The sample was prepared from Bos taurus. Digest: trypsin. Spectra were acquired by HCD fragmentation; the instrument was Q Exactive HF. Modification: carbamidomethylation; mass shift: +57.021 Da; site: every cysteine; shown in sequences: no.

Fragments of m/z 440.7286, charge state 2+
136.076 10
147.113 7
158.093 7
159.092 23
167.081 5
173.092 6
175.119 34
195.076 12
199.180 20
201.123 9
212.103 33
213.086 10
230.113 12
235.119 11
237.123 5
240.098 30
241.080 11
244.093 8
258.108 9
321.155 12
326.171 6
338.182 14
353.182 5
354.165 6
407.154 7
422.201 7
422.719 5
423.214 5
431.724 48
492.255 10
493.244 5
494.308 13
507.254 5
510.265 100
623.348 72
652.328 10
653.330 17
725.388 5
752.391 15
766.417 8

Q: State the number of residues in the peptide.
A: Peptide length = 7 residues.

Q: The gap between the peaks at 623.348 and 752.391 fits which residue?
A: The interval measures 129.043 and matches glutamate (E), residue mass 129.043.

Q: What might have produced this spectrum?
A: QEYTIAR
Confidence: highly likely, 85%
Other possibilities: none found

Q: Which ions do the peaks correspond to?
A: y5 = 623.348, precursor-H2O++ = 431.724, y1 = 175.119, b2-H2O = 240.098, y6 = 752.391, a2 = 230.113, b2-NH3 = 241.080, immonium Y = 136.076, b2 = 258.108, y1-NH3 = 158.093